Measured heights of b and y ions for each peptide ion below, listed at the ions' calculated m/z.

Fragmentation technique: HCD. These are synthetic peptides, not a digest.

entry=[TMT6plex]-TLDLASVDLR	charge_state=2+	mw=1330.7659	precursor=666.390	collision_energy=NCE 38
{175.119, 15} <y1>, {288.203, 100} <y2>, {331.218, 8} <b1>, {403.230, 1} <y3>,
{444.302, 4} <b2>, {559.329, 22} <b3>, {589.330, 1} <y5>, {660.367, 1} <y6>,
{672.413, 8} <b4>, {743.450, 7} <b5>, {773.452, 8} <y7>, {830.482, 5} <b6>,
{888.479, 2} <y8>, {929.551, 1} <b7>, {1001.563, 2} <y9>, {1044.578, 16} <b8>
$$$$

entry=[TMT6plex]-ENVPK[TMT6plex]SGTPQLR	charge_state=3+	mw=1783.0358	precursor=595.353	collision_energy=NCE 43
{175.119, 100} <y1>, {288.203, 10} <y2>, {359.213, 54} <b1>, {416.262, 2} <y3>,
{473.256, 98} <b2>, {513.314, 26} <y4>, {513.821, 19} <b5++>, {557.337, 9} <b6++>,
{558.340, 3} <y8++>, {572.324, 50} <b3>, {585.848, 25} <b7++>, {606.867, 46} <y9++>,
{614.362, 21} <y5>, {636.372, 36} <b8++>, {656.401, 10} <y10++>, {669.377, 2} <b4>,
{671.383, 11} <y6>, {713.422, 11} <y11++>, {748.927, 13} <b10++>, {758.416, 15} <y7>,
{805.469, 8} <b11++>, {1212.726, 11} <y9>
$$$$

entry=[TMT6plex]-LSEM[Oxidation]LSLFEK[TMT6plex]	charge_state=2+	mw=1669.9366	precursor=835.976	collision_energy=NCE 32
{343.254, 77} <b1>, {376.276, 100} <y1>, {430.286, 23} <b2>, {505.318, 30} <y2>,
{559.329, 39} <b3>, {652.387, 40} <y3>, {706.364, 13} <b4>, {765.471, 41} <y4>,
{819.448, 16} <b5>, {852.503, 45} <y5>, {906.480, 10} <b6>, {965.587, 20} <y6>,
{1019.564, 13} <b7>, {1112.622, 9} <y7>, {1166.633, 13} <b8>, {1295.675, 14} <b9>,
{1328.697, 18} <y9>
$$$$

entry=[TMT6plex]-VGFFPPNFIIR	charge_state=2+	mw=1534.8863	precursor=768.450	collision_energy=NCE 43
{175.119, 54} <y1>, {288.203, 9} <y2>, {329.239, 34} <b1>, {386.260, 46} <b2>,
{401.287, 5} <y3>, {428.756, 2} <y7++>, {533.328, 77} <b3>, {548.355, 8} <y4>,
{662.398, 3} <y5>, {680.397, 100} <b4>, {777.450, 2} <b5>, {856.504, 42} <y7>,
{988.545, 17} <b7>, {1003.572, 10} <y8>, {1135.614, 5} <b8>, {1150.641, 5} <y9>,
{1207.662, 27} <y10>
$$$$

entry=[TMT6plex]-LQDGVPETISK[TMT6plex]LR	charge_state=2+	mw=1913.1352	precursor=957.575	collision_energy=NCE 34
{175.119, 20} <y1>, {288.203, 3} <y2>, {343.254, 45} <b1>, {471.313, 24} <b2>,
{473.816, 1} <y6++>, {586.340, 100} <b3>, {586.864, 15} <y8++>, {636.398, 2} <y9++>,
{643.361, 35} <b4>, {645.461, 3} <y3>, {664.909, 30} <y10++>, {722.422, 1} <y11++>,
{732.493, 7} <y4>, {742.430, 60} <b5>, {786.451, 5} <y12++>, {813.977, 6} <b11++>,
{845.577, 3} <y5>, {870.519, 7} <b12++>, {946.625, 13} <y6>, {968.525, 7} <b7>,
{1069.573, 3} <b8>, {1075.667, 2} <y7>, {1172.720, 61} <y8>, {1271.788, 3} <y9>,
{1328.810, 43} <y10>, {1443.837, 7} <y11>, {1571.895, 6} <y12>, {1740.031, 3} <b12>
$$$$

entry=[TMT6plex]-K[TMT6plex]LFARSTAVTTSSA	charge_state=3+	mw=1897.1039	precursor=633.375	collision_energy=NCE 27
{177.087, 100} <y2>, {264.119, 35} <y3>, {294.218, 6} <b1++>, {350.760, 4} <b2++>,
{365.167, 12} <y4>, {424.294, 6} <b3++>, {466.214, 8} <y5>, {537.863, 4} <b5++>,
{631.903, 6} <b7++>, {667.421, 27} <b8++>, {716.956, 62} <b9++>, {767.479, 67} <b10++>,
{818.003, 67} <b11++>, {861.519, 67} <b12++>, {905.035, 6} <b13++>
$$$$

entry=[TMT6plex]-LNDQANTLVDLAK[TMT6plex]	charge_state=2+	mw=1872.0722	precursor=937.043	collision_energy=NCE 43
{343.254, 46} <b1>, {376.276, 62} <y1>, {447.313, 35} <y2>, {457.297, 27} <b2>,
{560.397, 42} <y3>, {572.324, 100} <b3>, {675.424, 16} <y4>, {700.383, 26} <b4>,
{771.420, 15} <b5>, {774.492, 8} <y5>, {885.463, 17} <b6>, {887.576, 4} <y6>,
{986.510, 11} <b7>, {988.624, 3} <y7>, {1099.594, 5} <b8>, {1102.667, 2} <y8>,
{1173.704, 2} <y9>, {1198.663, 2} <b9>, {1313.690, 7} <b10>
$$$$

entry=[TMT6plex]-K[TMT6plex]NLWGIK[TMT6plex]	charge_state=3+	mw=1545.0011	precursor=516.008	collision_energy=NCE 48
{294.218, 32} <b1++>, {351.239, 96} <b2++>, {376.276, 100} <y1>, {407.781, 36} <b3++>,
{489.360, 19} <y2>, {500.821, 10} <b4++>, {529.332, 29} <b5++>, {546.381, 75} <y3>,
{587.428, 14} <b1>, {701.471, 22} <b2>, {732.461, 26} <y4>, {814.555, 9} <b3>,
{845.545, 8} <y5>, {959.588, 6} <y6>, {1057.656, 4} <b5>
$$$$

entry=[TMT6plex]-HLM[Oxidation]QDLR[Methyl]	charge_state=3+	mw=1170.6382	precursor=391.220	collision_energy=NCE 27
{184.118, 8} <b1++>, {189.135, 13} <y1>, {240.660, 17} <b2++>, {302.219, 69} <y2>,
{314.178, 20} <b3++>, {346.673, 6} <y5++>, {367.229, 100} <b1>, {378.207, 5} <b4++>,
{403.215, 5} <y6++>, {417.246, 22} <y3>, {435.721, 21} <b5++>, {480.313, 33} <b2>,
{545.304, 43} <y4>, {627.349, 5} <b3>, {692.340, 10} <y5>
$$$$

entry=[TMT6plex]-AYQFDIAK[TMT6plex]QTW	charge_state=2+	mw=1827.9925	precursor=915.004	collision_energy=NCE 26
{762.435, 100} <b9++>, {812.959, 100} <b10++>, {854.425, 50} <b5>, {975.582, 50} <y6>
$$$$

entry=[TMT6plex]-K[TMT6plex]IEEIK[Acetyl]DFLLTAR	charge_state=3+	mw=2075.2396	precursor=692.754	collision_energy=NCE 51
{175.119, 100} <y1>, {246.156, 23} <y2>, {294.218, 45} <b1++>, {347.204, 16} <y3>,
{350.760, 18} <b2++>, {415.281, 59} <b3++>, {460.288, 14} <y4>, {479.802, 61} <b4++>,
{536.344, 13} <b5++>, {573.372, 8} <y5>, {587.428, 18} <b1>, {621.397, 9} <b6++>,
{678.911, 37} <b7++>, {700.512, 3} <b2>, {720.440, 31} <y6>, {829.555, 10} <b3>,
{835.467, 7} <y7>, {958.597, 11} <b4>, {1005.573, 3} <y8>, {1071.681, 3} <b5>,
{1118.657, 2} <y9>, {1247.699, 1} <y10>
$$$$